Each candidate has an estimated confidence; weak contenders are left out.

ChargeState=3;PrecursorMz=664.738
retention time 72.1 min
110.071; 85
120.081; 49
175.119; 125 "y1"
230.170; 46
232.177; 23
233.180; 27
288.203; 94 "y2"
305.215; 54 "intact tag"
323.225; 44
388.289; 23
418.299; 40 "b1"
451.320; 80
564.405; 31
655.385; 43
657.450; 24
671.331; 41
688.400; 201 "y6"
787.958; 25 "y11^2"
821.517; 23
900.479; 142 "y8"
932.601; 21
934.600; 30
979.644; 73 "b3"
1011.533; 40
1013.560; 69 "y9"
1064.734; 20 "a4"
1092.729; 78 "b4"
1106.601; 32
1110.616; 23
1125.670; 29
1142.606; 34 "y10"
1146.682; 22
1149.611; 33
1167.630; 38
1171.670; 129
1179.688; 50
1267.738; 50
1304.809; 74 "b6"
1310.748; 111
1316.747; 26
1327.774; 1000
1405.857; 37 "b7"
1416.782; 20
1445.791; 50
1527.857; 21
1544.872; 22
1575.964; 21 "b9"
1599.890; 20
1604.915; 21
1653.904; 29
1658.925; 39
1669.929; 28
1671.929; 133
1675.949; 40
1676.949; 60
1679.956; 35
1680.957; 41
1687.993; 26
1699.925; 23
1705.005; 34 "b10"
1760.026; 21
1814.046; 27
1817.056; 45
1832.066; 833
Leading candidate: (tmtpro)-LK(tmtpro)ELPDTLGELR (near certain)
Elemental formula: C77[13C]14H156N18[15N]4O26 | Theoretical neutral mass: 1991.1912 Da | Share of listed intensity explained: 23% | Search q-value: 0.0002 | Source protein: E3 ubiquitin-protein ligase LRSAM1 (Lrsam1, A0A8I6AEY5) | Position in protein: 139-150 | Species: Rattus norvegicus | Neutral mass: 1991.192 Da | Order taken from the database: P5-D6, L8-G9

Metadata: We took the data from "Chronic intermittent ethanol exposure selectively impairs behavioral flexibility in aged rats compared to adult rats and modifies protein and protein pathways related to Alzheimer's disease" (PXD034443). Biological source: Rattus norvegicus. The sample: material: hippocampus; time: aged (70 weeks old at start); tmt mix: ethanol gavage and water gavage rats; fraction: 7. Digest: trypsin. Measurements were performed with Q Exactive HF as the instrument.